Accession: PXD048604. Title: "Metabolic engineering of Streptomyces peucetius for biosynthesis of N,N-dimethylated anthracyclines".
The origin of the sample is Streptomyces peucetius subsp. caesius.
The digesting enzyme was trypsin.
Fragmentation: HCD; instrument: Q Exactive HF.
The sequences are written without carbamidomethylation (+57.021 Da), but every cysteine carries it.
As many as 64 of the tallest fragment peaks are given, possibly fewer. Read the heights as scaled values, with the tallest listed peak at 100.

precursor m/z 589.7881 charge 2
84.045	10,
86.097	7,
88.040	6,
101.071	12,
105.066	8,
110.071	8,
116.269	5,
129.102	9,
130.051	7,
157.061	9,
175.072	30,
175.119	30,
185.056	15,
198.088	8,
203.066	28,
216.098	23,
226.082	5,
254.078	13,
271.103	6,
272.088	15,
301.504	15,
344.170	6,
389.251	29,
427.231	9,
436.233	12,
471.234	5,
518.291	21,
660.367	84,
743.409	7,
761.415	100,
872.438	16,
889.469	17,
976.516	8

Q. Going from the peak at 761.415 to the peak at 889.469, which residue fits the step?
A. Between the peaks lies a gap of 128.054, matching glutamine (Q), for which the residue mass is 128.059.

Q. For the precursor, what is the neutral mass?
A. 1177.562 Da, which is the difference m/z − 1.00728 multiplied by 2.

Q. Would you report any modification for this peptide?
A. No, none to report.

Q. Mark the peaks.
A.
ion	m/z
y1	175.12
y3	389.25
y4	518.29
y6	660.37
y7	761.42
y8	889.47
b2	203.07
y7-H2O	743.41
y8-H2O++	436.23
b2-H2O	185.06
b3-H2O	272.09
a1	88.04
a2	175.07
internal SQ-H2O	198.09
internal SQ	216.10
immonium E-H2O	84.05
immonium L/I	86.10
immonium Q	101.07

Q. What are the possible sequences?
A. DSSQTAAETLR, probability 99%

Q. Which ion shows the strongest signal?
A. Peak at m/z 761.415, assigned y7: the last 7 residues (TAAETLR), charge 1+.